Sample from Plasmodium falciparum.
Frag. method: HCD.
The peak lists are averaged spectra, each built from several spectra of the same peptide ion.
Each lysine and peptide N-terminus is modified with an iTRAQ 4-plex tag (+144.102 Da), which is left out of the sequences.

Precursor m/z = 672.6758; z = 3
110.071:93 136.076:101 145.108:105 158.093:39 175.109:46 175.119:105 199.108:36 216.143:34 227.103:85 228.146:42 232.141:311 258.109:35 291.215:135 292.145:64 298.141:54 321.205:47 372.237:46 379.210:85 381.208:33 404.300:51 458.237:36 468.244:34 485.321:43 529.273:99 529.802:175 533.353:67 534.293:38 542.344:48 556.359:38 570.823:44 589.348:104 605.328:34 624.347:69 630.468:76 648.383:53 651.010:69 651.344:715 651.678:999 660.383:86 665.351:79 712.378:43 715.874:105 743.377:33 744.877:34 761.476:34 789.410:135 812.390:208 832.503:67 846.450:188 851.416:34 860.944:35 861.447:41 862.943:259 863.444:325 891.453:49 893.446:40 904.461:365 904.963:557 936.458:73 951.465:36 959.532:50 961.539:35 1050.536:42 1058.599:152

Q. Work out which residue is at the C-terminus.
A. Arginine (R)

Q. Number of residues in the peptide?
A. It has 16 residues.

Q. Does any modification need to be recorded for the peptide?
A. Yep: oxidation on M1.

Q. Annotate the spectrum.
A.
  136.076 imm Y
  145.108 tag ion
  158.093 y1-NH3
  175.119 y1
  232.141 y2
  258.109 internal-GEA
  292.145 b1
  298.141 internal-EAP
  458.237 y4
  529.273 y5
  651.344 b9 2+
  665.351 y12 2+
  715.874 y13 2+
  789.410 y14 2+
  812.390 y8
  862.943 y15 2+
  863.444 y15 2+ isotope
  951.465 y9-NH3
  1050.536 y10-NH3

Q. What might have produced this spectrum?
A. M[+15.9949]FFTYVVRPGEAPEGR
Assignment confidence: near certain

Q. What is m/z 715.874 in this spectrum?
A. m/z 715.874 is y13 2+: the last 13 residues (TYVVRPGEAPEGR), charge 2+.

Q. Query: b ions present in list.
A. b1 and b9.

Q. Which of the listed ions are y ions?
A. y1, y2, y4, y5, y8, y12, y13, y14 and y15.